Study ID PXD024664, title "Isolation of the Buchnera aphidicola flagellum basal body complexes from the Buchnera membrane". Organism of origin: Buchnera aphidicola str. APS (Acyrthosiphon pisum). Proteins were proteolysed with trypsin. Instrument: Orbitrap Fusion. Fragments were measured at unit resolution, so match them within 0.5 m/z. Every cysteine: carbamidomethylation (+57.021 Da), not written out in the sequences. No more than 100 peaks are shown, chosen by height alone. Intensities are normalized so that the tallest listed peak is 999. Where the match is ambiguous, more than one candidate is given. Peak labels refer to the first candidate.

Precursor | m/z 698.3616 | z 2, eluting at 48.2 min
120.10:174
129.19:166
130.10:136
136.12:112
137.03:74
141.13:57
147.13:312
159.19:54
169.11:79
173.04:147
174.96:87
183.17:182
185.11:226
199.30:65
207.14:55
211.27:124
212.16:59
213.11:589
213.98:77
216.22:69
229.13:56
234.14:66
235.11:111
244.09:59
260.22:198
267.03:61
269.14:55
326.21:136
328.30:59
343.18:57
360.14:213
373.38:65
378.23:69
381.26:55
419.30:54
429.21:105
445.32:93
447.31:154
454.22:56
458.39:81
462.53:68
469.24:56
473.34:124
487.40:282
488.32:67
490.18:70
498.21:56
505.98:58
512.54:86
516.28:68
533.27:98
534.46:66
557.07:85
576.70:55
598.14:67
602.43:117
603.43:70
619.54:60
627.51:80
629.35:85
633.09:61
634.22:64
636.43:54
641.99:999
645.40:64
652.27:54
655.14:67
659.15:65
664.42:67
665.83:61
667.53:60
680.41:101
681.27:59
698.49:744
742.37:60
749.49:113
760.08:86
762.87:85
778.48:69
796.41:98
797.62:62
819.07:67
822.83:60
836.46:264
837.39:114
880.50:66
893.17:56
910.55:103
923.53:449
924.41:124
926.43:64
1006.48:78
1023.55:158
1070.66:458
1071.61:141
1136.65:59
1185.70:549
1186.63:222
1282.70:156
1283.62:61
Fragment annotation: 120.10 immonium F; 129.19 y1-H2O; 147.13 y1; 183.17 a2; 211.27 b2; 260.22 y2; 326.21 b3; 373.38 y3; 445.32 a4; 473.34 b4; 487.40 y4; 488.32 y4 13C; 602.43 y5; 629.35 b6-H2O; 641.99 y11(2+); 749.49 y6; 836.46 y7; 837.39 y7 13C; 923.53 y8; 924.41 y8 13C; 1006.48 b9-NH3; 1023.55 b9; 1070.66 y9; 1071.61 y9 13C; 1136.65 b10; 1185.70 y10; 1186.63 y10 13C; 1282.70 y11; 1283.62 y11 13C
Putative IDs:
- IPDFSSFDNLIK, almost certain
PTMs: none | Theoretical neutral mass: 1394.7082 Da | Mass error: +0.3 ppm | Explained intensity: 48% | Bond coverage: 11 of 11 | Protein: 3-isopropylmalate dehydratase large subunit (leuC, P56934) | Protein positions: 304-315 | Order not fixed by the main ion series: none